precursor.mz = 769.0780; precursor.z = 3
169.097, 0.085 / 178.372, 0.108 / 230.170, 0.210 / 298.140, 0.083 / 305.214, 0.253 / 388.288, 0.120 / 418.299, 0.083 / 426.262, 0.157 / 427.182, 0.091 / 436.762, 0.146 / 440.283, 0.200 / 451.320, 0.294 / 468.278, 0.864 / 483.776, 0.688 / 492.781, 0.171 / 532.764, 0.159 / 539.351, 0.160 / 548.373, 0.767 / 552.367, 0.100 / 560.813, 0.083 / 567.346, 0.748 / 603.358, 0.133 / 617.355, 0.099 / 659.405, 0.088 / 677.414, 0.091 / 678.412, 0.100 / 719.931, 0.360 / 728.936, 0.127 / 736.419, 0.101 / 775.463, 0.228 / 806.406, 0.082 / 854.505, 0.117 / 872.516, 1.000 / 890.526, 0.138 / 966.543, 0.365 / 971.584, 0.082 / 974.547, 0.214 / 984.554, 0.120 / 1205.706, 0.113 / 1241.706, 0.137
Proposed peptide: (tmtpro)-IHRAS(ph)DPGLPAEEPK(tmtpro)
Chance of being right: 0.99
Could also be: none in contention
Modified residues: a TMTpro tag on the N-terminus, phosphorylation on S5 and a TMTpro tag on K15; Theoretical neutral mass: 2304.2124 Da; Precursor mass error: -0.1 ppm; Cleavages seen: 6 of 14; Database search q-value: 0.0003
Peak labels:
298.140  int. PAE
305.214  cleaved tag
418.299  b1
426.262  b5-98(2+)
427.182  int. PAEE
451.320  y1
483.776  b6-98(2+)
532.764  b6(2+)
548.373  y2
560.813  b8-98(2+)
617.355  b9-98(2+)
659.405  y3-18
677.414  y3
736.419  parent-98(3+)
966.543  b6-98
974.547  y6
1241.706  y9

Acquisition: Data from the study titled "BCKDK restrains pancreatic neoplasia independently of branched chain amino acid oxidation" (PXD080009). Species: Mus musculus. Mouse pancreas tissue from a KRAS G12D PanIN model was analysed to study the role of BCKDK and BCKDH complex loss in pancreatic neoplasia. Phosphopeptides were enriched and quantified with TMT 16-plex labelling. Experimental condition: material: pancreas tissue; extract: phosphopeptide enrichment (Fe-NTA). Digest: trypsin. Instrument and fragmentation method: Orbitrap Fusion Lumos, HCD.